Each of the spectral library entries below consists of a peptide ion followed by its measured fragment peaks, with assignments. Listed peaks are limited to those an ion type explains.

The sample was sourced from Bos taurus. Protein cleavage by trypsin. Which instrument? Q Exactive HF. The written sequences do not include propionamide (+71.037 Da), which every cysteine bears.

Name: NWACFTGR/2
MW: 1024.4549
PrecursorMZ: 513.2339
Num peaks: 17
74.060 55 immonium T
87.055 86 a_1
120.081 124 immonium F
159.091 249 immonium W
175.118 119 y_1
232.138 66 y_2
273.134 762 a_2
283.119 63 b_2-H2O
284.102 141 b_2-NH3
301.129 259 b_2
333.187 79 y_3
372.165 144 b_3
447.701 59 y_7-NH3(2+)
480.253 206 y_4
504.721 56 prec-NH3(2+)
654.300 534 y_5
725.338 999 y_6
Estimated confidence: 0.99